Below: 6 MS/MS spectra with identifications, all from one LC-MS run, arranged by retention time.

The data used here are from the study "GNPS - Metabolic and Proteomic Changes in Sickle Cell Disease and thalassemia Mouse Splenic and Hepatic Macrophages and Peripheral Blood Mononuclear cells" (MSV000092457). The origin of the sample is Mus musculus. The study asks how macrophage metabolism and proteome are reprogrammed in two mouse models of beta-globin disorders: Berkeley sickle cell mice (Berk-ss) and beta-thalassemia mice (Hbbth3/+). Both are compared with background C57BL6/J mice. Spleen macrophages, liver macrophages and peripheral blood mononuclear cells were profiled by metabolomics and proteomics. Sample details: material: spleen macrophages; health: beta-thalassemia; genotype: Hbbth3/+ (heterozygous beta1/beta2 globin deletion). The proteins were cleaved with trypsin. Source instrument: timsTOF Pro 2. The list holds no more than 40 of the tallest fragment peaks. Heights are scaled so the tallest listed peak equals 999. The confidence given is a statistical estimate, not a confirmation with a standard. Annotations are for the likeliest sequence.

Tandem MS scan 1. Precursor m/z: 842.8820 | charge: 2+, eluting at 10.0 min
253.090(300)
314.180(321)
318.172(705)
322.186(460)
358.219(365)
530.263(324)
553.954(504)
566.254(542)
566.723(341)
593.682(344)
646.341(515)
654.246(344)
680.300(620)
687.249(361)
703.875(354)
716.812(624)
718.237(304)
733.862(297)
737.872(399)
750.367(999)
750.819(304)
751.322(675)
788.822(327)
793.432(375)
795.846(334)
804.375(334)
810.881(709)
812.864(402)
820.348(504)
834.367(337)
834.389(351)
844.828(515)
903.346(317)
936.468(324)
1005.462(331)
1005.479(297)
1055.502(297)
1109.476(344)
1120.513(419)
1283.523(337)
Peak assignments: 322.19 (b3+), 566.25 (b5+), 680.30 (b6+), 750.82 (y14++), 810.88 (precursor-CH4SO++), 834.37 (precursor-NH3++), 1005.46 (y10+), 1055.50 (y11-CH4SO+)
Plausible peptides:
  AIHDENPSM[Oxidation]EGGINGK (good)

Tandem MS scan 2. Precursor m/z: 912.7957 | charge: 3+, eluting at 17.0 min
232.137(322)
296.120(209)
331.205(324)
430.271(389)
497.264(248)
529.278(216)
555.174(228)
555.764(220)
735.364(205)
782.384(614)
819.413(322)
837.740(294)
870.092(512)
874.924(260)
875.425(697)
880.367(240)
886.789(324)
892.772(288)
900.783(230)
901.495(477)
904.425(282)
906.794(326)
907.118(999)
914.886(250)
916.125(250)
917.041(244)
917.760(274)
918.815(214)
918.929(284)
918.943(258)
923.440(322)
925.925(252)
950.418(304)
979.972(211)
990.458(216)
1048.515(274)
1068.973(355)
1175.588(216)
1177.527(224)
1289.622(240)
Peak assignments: 232.14 (y2+), 331.21 (y3+), 430.27 (y4+), 782.38 (b14++), 837.74 (y23+++), 870.09 (y24+++), 874.92 (b16++), 875.43 (b8-NH3+), 901.50 (y8+), 906.79 (precursor-H2O+++), 907.12 (precursor-NH3+++), 979.97 (y18++), 1048.52 (y19++)
Plausible peptides:
  KPTSNLHNQFTTGHANSPC[Carbamidomethyl]TIVVGR (good)

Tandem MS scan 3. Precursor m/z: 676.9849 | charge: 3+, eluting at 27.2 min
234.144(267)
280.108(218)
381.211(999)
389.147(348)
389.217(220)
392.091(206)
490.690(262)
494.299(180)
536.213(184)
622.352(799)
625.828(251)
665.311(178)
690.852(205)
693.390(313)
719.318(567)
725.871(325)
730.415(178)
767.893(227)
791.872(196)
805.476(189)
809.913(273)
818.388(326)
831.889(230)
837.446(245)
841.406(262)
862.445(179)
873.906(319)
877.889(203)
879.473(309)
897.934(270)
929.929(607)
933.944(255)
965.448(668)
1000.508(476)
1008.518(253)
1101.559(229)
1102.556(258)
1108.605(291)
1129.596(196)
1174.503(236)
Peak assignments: 234.14 (y2+), 381.21 (y3+), 389.22 (internal-QIF), 494.30 (y4+), 622.35 (y5+), 625.83 (y11++), 693.39 (y6+), 725.87 (y13++), 862.45 (y7-NH3+), 879.47 (y7+), 897.93 (y16-CH4SO++), 929.93 (y16++), 965.45 (y17++), 1008.52 (y8+)
Plausible peptides:
  VANM[Oxidation]M[Oxidation]AEGGKEWAQIFSK (firm)

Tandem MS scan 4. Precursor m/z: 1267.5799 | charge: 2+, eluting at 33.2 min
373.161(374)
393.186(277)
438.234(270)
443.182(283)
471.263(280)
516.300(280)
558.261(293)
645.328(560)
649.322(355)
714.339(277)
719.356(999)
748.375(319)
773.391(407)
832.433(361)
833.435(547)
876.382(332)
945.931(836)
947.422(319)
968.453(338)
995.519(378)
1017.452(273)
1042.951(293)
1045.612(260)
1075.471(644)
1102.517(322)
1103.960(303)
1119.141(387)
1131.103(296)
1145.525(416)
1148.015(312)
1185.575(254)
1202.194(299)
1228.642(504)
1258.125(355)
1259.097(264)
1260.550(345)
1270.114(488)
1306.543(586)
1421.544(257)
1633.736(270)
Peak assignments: 645.33 (b6+), 773.39 (b7+), 876.38 (y7+), 947.42 (y8+), 1075.47 (y9+), 1145.53 (y20++), 1228.64 (b11+), 1306.54 (y11+), 1633.74 (y14+)
Plausible peptides:
  MLSLAEQQLVDC[Carbamidomethyl]AQAFNNHGC[Carbamidomethyl]K (good)

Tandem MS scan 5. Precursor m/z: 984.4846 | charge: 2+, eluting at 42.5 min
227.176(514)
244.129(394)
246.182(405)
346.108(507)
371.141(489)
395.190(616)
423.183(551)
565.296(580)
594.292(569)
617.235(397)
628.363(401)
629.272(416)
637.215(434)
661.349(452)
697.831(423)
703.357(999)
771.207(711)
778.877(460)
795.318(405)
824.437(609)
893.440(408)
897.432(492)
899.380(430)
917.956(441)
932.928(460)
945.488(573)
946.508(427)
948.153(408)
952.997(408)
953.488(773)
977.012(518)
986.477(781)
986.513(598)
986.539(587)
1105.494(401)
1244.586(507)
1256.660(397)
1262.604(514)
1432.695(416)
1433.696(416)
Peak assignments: 395.19 (a4+), 423.18 (b4+), 703.36 (y7+), 945.49 (y9+), 1244.59 (y12-H2O+), 1262.60 (y12+), 1432.70 (y14+), 1433.70 (y14+ isotope)
Plausible peptides:
  TGTYIGIDAMLEGLEAEGK (good)

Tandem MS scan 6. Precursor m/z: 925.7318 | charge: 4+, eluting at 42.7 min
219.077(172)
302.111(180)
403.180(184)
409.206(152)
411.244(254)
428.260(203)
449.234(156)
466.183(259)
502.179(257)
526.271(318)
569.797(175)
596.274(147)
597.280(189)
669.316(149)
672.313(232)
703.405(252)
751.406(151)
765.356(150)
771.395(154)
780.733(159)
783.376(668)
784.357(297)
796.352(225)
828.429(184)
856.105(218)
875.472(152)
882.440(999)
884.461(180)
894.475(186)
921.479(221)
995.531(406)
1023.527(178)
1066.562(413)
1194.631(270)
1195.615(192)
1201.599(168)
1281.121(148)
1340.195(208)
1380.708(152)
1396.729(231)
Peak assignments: 219.08 (b2+), 403.18 (internal-TSVD), 411.24 (y3+), 526.27 (y4+), 596.27 (b5+), 765.36 (y6-H2O+), 783.38 (y6+), 796.35 (b7+), 882.44 (y7+), 921.48 (precursor-NH3++++), 995.53 (y8+), 1066.56 (y9+), 1194.63 (y11+), 1380.71 (y13+)
Plausible peptides:
  M[Oxidation]ATYLAELLILNYGTHVITSVDAGAALVQEDHVR (good)